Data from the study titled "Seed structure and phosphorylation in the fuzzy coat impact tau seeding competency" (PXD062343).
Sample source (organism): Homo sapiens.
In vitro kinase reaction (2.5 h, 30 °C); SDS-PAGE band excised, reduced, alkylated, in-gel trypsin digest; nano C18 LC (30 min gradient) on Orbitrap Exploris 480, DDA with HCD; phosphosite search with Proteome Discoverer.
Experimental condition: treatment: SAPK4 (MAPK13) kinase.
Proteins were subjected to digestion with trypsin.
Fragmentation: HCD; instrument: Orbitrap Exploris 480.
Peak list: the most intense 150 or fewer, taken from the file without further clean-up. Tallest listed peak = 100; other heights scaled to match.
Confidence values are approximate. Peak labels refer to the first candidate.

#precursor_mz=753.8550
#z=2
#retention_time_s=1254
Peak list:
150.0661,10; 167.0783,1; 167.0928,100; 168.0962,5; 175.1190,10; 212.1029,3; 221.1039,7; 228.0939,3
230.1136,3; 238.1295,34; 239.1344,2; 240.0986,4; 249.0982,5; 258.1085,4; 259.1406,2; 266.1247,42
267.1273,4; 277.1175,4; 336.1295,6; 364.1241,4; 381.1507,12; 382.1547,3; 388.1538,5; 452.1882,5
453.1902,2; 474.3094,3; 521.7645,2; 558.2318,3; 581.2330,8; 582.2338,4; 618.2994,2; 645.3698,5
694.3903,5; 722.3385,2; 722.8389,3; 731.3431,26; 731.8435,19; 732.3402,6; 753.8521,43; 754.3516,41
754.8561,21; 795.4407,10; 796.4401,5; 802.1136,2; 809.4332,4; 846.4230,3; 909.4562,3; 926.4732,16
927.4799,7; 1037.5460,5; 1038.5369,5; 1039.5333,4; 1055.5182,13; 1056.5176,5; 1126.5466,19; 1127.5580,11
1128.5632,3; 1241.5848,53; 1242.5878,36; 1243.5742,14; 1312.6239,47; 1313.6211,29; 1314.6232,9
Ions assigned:
- 167.0928: a1
- 168.0962: a1 M+1
- 175.1190: y1
- 238.1295: a2
- 239.1344: a2 M+1
- 258.1085: int(ADA)
- 259.1406: y2-NH3
- 266.1247: b2
- 267.1273: b2 M+1
- 381.1507: b3
- 382.1547: b3 M+1
- 452.1882: b4
- 453.1902: b4 M+1
- 474.3094: y4
- 581.2330: b5
- 582.2338: b5 M+1
- 694.3903: y6
- 753.8521: p++
- 754.3516: p++ M+1
- 754.8561: p++ M+2
- 795.4407: y7
- 796.4401: y7 M+1
- 909.4562: y8-NH3
- 926.4732: y8
- 927.4799: y8 M+1
- 1055.5182: y9
- 1056.5176: y9 M+1
- 1126.5466: y10
- 1127.5580: y10 M+1
- 1128.5632: y10 M+2
- 1241.5848: y11
- 1242.5878: y11 M+1
- 1312.6239: y12
- 1313.6211: y12 M+1
- 1314.6232: y12 M+2
Rank 1: H(+57.02)ADAEMTGYVVTR
Chance of being right: 0.70
Runners-up: (+57.02)-HADAEMTGYVVTR - 0.15
These differ only in where the modification sits.
Protein: Mitogen-activated protein kinase 13 (MAPK13, O15264)
Position in protein: 174-186
Species: Homo sapiens
Observed mass: 1505.695 Da